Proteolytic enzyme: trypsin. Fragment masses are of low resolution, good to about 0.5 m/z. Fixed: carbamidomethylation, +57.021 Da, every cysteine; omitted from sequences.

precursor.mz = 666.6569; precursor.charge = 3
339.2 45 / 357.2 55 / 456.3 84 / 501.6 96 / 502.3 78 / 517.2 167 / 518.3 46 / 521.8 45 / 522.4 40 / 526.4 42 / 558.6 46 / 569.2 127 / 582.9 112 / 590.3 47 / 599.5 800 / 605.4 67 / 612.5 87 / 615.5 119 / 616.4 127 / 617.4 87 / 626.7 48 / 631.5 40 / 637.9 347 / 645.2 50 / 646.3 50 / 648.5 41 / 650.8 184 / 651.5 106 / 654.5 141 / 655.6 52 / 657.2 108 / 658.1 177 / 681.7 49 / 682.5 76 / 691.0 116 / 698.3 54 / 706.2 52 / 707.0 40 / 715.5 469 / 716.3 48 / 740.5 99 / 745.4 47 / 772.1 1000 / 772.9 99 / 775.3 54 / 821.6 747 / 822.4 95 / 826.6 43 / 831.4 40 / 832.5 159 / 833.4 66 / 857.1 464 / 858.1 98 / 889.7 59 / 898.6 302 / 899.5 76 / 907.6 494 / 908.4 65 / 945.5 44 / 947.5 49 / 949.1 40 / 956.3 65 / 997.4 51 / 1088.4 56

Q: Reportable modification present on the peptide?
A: None to report.

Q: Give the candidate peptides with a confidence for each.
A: SPTAVLEALEETVGHECR
Estimated confidence: near certain, 99%

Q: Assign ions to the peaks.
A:
658.1 → y(5)
558.6 → y(9)^2
615.5 → y(10)^2
650.8 → y(11)^2
715.5 → y(12)^2
772.1 → y(13)^2
821.6 → y(14)^2
857.1 → y(15)^2
907.6 → y(16)^2
637.9 → y(17)^3
357.2 → b(4)
456.3 → b(5)
569.2 → b(6)
698.3 → b(7)
832.5 → b(16)^2

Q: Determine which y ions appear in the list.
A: y5, y9, y10, y11, y12, y13, y14, y15, y16 and y17.

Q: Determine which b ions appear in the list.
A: b4, b5, b6, b7 and b16.

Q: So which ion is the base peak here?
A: The identity of the m/z 772.1 peak is y(13)^2: the last 13 residues (LEALEETVGHECR), charge 2+.

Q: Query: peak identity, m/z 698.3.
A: m/z 698.3 corresponds to b(7), i.e. the first 7 residues (SPTAVLE), charge 1+.